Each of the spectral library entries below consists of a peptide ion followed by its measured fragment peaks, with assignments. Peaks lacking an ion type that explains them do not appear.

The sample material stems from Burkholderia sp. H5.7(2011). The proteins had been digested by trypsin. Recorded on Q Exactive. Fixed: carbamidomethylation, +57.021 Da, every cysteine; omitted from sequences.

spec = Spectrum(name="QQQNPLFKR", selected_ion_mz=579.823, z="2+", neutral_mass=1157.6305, peaks=[(84.045, 20, "immonium Q-NH3"), (84.081, 16, "immonium K-NH3"), (86.097, 10, "immonium L/I"), (101.071, 25, "a1"), (120.081, 8, "immonium F"), (175.119, 50, "y1"), (212.101, 5, "int NP"), (239.113, 21, "b2-H2O"), (240.097, 23, "b2-NH3"), (243.108, 6, "int QN"), (257.124, 21, "b2"), (303.212, 9, "y2"), (368.155, 17, "b3-NH3"), (450.281, 23, "y3"), (482.194, 9, "b4-NH3"), (507.282, 5, "y8-NH3^2"), (570.817, 76, "precursor-H2O^2"), (571.315, 100, "precursor-NH3^2"), (660.419, 94, "y5"), (757.422, 5, "y6-NH3"), (774.456, 34, "y6"), (902.524, 33, "y7")])
Confidence: 99%

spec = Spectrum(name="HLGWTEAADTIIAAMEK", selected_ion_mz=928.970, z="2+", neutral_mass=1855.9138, peaks=[(129.103, 8, "y1-H2O"), (147.113, 15, "y1"), (159.092, 6, "immonium W"), (185.129, 7, "int IA"), (223.156, 50, "a2"), (251.150, 100, "b2"), (258.146, 14, "y2-H2O"), (276.157, 7, "y2"), (290.162, 6, "b3-H2O"), (308.172, 8, "b3"), (407.196, 9, "y3"), (466.253, 9, "a4"), (478.234, 8, "y4"), (494.252, 7, "b4"), (549.271, 20, "y5"), (920.455, 9, "precursor-NH3^2")])
Confidence: 99%

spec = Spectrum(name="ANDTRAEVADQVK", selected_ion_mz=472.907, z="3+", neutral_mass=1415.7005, peaks=[(101.071, 17, "immonium Q"), (129.102, 83, "y1-H2O"), (130.086, 19, "y1-NH3"), (147.112, 50, "y1"), (158.092, 14, "a2"), (169.061, 40, "b2-NH3"), (186.088, 15, "b2"), (201.123, 12, "int EV-CO"), (229.117, 13, "int EV"), (246.180, 34, "y2"), (315.129, 10, "int ADQ"), (374.242, 11, "y3"), (541.233, 14, "b5-NH3"), (558.802, 93, "y10^2"), (560.303, 77, "y5"), (616.313, 100, "y11^2"), (659.370, 16, "y6"), (664.829, 33, "y12-NH3^2"), (673.338, 59, "y12^2"), (741.309, 42, "b7-NH3")])
Confidence: 99%

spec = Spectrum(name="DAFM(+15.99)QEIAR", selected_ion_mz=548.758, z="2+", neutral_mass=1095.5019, peaks=[(84.045, 8, "immonium E-H2O"), (86.097, 24, "immonium L/I"), (88.040, 4, "a1"), (101.071, 9, "immonium Q"), (120.081, 100, "immonium F"), (158.093, 3, "y1-NH3"), (159.076, 35, "a2"), (175.118, 32, "y1"), (187.071, 21, "b2"), (246.155, 18, "y2"), (276.101, 4, "int M(+15.99)Q"), (295.109, 10, "int FM(+15.99)"), (316.128, 3, "b3-H2O"), (334.140, 20, "b3"), (350.192, 4, "y6-CH4SO^2"), (359.239, 18, "y3"), (382.193, 11, "y6^2"), (423.725, 11, "y7-CH4SO^2"), (455.726, 11, "y7^2"), (488.282, 26, "y4"), (516.762, 3, "precursor-CH4SO^2"), (599.312, 15, "y5-NH3"), (616.341, 72, "y5"), (699.376, 38, "y6-CH4SO"), (746.348, 3, "y6-NH3"), (763.372, 27, "y6"), (846.445, 18, "y7-CH4SO"), (910.442, 8, "y7")])
Confidence: 99%

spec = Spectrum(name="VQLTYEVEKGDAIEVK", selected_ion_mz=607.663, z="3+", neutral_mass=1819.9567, peaks=[(129.103, 42, "y1-H2O"), (130.087, 19, "y1-NH3"), (136.076, 45, "immonium Y"), (147.113, 44, "y1"), (187.144, 15, "int LT-CO"), (197.129, 12, "int LT-H2O"), (200.139, 14, "a2"), (211.108, 49, "b2-NH3"), (215.139, 17, "int LT"), (228.134, 100, "b2"), (237.124, 26, "int TY-CO"), (246.181, 56, "y2"), (265.119, 20, "int TY"), (293.113, 20, "int YE"), (357.216, 18, "y3-H2O"), (375.226, 12, "y3"), (394.161, 20, "int TYE"), (507.243, 16, "int LTYE"), (544.304, 13, "y10^2"), (559.346, 20, "y5"), (690.357, 37, "y12^2"), (713.384, 11, "y7-H2O"), (731.392, 46, "y7"), (740.881, 48, "y13^2"), (797.423, 64, "y14^2"), (852.942, 22, "y15-NH3^2"), (859.489, 29, "y8"), (988.532, 38, "y9"), (1087.600, 28, "y10"), (1216.641, 20, "y11"), (1379.718, 9, "y12")])
Confidence: 99%